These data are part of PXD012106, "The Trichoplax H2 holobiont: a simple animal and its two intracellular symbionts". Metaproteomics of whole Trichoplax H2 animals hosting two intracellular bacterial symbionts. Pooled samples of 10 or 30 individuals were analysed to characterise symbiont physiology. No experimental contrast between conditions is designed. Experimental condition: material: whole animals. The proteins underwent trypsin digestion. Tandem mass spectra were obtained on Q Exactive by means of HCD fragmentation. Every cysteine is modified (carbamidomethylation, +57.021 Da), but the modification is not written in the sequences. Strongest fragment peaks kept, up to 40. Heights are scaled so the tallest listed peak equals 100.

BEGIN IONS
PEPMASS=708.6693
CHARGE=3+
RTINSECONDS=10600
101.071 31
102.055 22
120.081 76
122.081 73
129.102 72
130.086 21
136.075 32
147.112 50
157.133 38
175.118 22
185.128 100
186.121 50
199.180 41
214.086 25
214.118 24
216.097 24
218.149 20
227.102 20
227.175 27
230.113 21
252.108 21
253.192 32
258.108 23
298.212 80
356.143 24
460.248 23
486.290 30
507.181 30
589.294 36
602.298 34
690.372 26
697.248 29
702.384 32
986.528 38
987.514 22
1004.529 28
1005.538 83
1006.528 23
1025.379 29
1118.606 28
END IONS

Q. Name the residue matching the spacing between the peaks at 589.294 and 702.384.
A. Here the gap is 113.090, a match for leucine or isoleucine (L/I) with its residue mass of 113.084.

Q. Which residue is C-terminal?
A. Lysine, written K.

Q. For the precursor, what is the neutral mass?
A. Take the m/z, subtract 1.00728, multiply what remains by 3, and you get 2122.986 Da.

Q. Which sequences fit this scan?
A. NHDTDNAQELGNLLENQAK
ID confidence: 0.99

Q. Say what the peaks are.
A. 129.102 y1-H2O, 147.112 y1, 986.528 y9, 589.294 y5, 702.384 y6, 101.071 immonium Q, 1025.379 b9, 697.248 b6, 460.248 y4, 102.055 immonium E, 130.086 y1-NH3, 252.108 b2, 218.149 y2

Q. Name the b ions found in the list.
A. b2, b6 and b9.

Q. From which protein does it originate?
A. TIR domain-containing protein (TRIADDRAFT_59582, B3S621, Trichoplax adhaerens), residues 65 to 83.